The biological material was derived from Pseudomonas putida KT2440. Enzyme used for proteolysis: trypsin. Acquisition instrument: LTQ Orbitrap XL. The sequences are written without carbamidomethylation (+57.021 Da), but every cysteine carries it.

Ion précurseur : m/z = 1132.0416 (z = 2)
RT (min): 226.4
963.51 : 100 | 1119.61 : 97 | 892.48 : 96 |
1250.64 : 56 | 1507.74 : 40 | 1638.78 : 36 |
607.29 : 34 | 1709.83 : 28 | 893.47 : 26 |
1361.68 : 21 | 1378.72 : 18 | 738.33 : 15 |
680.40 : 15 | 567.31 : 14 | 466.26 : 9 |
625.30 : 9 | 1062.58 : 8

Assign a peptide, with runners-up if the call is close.
TGTFFAMEQMGVAPDLTTFAK - almost certain

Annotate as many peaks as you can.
[(963.51, "y9"), (1119.61, "y11"), (892.48, "y8"), (1250.64, "y12"), (1507.74, "y14"), (1638.78, "y15"), (607.29, "b6-H2O"), (1709.83, "y16"), (1361.68, "y13-NH3"), (1378.72, "y13"), (738.33, "b7-H2O"), (680.40, "y6"), (567.31, "y5"), (466.26, "y4"), (625.30, "b6"), (1062.58, "y10")]